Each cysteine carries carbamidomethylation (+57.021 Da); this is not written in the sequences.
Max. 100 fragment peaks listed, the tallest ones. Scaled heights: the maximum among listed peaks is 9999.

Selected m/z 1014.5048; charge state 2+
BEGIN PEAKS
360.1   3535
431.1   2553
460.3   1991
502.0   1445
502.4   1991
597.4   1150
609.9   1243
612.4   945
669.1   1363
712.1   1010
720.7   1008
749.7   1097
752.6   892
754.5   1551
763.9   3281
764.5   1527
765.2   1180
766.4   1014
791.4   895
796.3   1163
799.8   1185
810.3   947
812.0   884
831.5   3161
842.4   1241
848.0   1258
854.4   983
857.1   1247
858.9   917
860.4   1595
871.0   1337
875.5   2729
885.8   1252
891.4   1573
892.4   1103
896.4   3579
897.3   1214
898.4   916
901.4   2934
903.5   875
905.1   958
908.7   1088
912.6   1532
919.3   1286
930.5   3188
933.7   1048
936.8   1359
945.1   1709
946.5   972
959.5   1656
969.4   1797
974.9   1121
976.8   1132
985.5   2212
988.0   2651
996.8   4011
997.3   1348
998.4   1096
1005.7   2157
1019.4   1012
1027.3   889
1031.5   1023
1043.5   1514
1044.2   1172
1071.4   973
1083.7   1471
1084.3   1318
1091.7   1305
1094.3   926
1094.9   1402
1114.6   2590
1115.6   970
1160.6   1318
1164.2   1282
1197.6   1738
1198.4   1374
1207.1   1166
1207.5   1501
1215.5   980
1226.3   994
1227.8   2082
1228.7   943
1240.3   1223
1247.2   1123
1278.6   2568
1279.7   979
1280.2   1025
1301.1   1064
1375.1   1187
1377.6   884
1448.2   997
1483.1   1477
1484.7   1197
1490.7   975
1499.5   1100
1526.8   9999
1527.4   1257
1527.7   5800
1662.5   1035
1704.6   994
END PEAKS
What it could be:
1. [+42.0106]-MDAAAPTTLAIVYHAPESK (0.99)
Chemical formula: C90H142N22O29S
Theoretical neutral mass: 2027.0034 Da
Mass error: -4.1 ppm
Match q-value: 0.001
Protein's organism: Prymnesium parvum
Neutral mass: 2026.995 Da
Order not fixed by the main ion series: M1-A3, P6-T8, Y13-A15, P16-K19
Matched peaks:
460.3 y4
831.5 y7
930.5 y8
1043.5 y9
1114.6 y10
1227.8 y11
1526.8 y14
763.9 y14++
360.1 b3
431.1 b4
985.5 b10
1197.6 b12
896.4 b9-H2O
1005.7 precursor-H2O++
897.3 b9-H2O isotope
1115.6 y10 isotope
1198.4 b12 isotope
1228.7 y11 isotope

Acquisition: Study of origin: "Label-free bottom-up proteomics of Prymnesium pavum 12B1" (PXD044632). The specimen is from Prymnesium parvum. Sample details: strain: 12B1; material: lyophilized cell pellet; extract: tryptic peptides (urea/SDS lysate). The digesting enzyme was trypsin. MS2 spectra: CID, acquired on Orbitrap Fusion. Fragments were measured at unit resolution, so match them within 0.5 m/z.